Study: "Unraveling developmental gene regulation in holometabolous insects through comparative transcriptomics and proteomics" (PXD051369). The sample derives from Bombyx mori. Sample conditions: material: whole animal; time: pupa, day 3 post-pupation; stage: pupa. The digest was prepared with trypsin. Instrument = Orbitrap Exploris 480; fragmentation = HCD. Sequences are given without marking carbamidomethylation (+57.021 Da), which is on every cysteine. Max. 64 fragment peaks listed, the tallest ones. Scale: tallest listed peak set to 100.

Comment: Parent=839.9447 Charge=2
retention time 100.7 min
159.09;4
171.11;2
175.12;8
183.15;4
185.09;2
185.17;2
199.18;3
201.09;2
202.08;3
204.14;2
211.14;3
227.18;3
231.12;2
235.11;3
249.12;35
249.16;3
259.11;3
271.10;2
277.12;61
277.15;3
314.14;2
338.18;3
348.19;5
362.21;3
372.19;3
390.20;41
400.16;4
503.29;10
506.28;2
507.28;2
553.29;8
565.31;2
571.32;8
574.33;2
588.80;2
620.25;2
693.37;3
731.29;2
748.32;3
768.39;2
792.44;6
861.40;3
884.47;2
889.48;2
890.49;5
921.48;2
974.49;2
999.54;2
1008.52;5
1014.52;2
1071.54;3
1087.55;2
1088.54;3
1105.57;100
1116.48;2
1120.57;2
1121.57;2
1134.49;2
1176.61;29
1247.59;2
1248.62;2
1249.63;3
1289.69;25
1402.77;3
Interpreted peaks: 175.12 y1 +R, 338.18 y2 +Y, 565.31 y4 +QV, 693.37 y5 +Q, 792.44 y6 +V, 921.48 y7 +E, 1008.52 y8 +S, 1105.57 y9 +P, 553.29 y9++, 1176.61 y10 +A, 588.80 y10++, 1289.69 y11 +L, 1402.77 y12 +I, 277.12 b2 +[Acetyl]-AY, 390.20 b3 +I, 503.29 b4 +L, 574.33 b5 +A, 1087.55 y9-H2O, 1088.54 y9-NH3, 259.11 b2-H2O, 372.19 b3-H2O, 249.12 a2, 362.21 a3, 185.09 int PS, 199.18 int IL-CO, 227.18 int IL, 249.16 int YI-CO, 277.15 int YI, 314.14 int PSE
Top hit: [Acetyl]-AYILAPSEVQQVYR
Probability correct: 0.80